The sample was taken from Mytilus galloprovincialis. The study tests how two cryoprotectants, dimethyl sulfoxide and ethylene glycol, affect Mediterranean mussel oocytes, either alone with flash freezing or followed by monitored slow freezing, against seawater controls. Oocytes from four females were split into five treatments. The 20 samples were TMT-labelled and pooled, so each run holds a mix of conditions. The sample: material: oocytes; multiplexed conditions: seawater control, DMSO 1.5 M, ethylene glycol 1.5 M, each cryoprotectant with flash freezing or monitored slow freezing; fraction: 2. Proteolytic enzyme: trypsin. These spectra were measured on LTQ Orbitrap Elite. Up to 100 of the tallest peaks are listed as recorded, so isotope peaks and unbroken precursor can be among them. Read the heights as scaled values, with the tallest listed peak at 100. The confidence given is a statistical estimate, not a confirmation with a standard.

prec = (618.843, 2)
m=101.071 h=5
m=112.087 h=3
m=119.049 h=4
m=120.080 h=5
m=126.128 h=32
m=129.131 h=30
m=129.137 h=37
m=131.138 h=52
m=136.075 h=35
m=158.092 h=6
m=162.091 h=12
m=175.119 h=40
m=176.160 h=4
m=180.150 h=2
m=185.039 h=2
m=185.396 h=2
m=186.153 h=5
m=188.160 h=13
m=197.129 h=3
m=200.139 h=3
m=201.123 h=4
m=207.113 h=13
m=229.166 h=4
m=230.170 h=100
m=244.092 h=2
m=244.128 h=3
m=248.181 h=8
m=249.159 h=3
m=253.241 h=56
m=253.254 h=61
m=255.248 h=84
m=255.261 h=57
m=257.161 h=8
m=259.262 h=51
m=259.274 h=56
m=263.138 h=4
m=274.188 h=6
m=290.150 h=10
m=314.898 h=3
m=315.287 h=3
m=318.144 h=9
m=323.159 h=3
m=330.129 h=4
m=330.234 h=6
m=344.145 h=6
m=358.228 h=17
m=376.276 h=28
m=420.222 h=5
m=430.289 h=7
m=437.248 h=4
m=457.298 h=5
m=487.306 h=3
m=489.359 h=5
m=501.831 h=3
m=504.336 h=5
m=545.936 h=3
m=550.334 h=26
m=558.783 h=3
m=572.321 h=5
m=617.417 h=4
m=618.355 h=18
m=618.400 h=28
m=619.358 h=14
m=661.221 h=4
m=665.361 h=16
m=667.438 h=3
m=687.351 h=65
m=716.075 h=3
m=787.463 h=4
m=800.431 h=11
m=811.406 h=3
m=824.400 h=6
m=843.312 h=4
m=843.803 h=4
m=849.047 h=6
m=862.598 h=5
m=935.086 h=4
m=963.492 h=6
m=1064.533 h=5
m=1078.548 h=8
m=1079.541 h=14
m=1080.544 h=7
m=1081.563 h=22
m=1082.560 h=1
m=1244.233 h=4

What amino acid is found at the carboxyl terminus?
R, arginine.

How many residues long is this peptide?
Residues: 8.

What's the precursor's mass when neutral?
The calculation (m/z − 1.00728) × 2 returns 1235.671 Da.

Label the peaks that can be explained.
230.170 (cleaved tag), 687.351 (b4), 131.138 (tag reporter), 175.119 (y1), 129.137 (tag reporter), 136.075 (immonium Y), 126.128 (tag reporter), 129.131 (tag reporter), 550.334 (y4), 358.228 (b1), 665.361 (y5), 800.431 (b5), 257.161 (y2-NH3), 330.234 (a1), 158.092 (y1-NH3), 274.188 (y2), 344.145 (N[Deamidated]DL internal), 963.492 (b6), 101.071 (immonium Q), 420.222 (y3-NH3), 457.298 (b2), 572.321 (b3), 330.129 (VN[Deamidated]D internal), 437.248 (y3), 112.087 (immonium R-NH3)

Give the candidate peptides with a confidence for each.
[TMT6plex]-QVN[Deamidated]DLYVR
Conf.: 0.99
Alternative assignments: nothing close

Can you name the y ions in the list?
y1, y2, y3, y4 and y5.

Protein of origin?
ATP-dependent Clp protease proteolytic subunit (MGAL_10B021357, A0A8B6D587), residues 179 to 186.

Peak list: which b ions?
b1, b2, b3, b4, b5 and b6.

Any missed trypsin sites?
No missed sites.